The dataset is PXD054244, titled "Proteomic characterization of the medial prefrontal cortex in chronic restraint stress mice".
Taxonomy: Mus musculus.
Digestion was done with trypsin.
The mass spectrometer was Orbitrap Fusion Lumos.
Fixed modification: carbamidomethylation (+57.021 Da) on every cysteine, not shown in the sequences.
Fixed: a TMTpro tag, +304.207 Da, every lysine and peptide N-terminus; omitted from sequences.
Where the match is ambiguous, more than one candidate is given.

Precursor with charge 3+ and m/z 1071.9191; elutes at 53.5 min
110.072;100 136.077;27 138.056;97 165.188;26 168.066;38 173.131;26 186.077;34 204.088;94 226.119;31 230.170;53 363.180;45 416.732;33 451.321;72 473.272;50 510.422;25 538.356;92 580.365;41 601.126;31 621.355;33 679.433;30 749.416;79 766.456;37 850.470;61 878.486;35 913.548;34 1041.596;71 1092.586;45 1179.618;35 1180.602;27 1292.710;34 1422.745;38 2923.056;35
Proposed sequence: SQTQTLESLEYIPQHIGAFSVEK
Match probability: 99%
Modifications: only the fixed ones; Chemical formula: C132[13C]14H231N31[15N]4O45; Theoretical neutral mass: 3212.7214 Da; Error: +4.4 ppm; Explained intensity: 51%
Fragment matches: 110.072 -> imm(H) | 136.077 -> imm(Y) | 226.119 -> int. PQ | 363.180 -> int. PQH | 451.321 -> y1 | 580.365 -> y2 | 621.355 -> b3 | 679.433 -> y3 | 749.416 -> b4 | 766.456 -> y4 | 850.470 -> b5 | 913.548 -> y5 | 1041.596 -> y7 | 1092.586 -> b7 | 1179.618 -> b8 | 1292.710 -> b9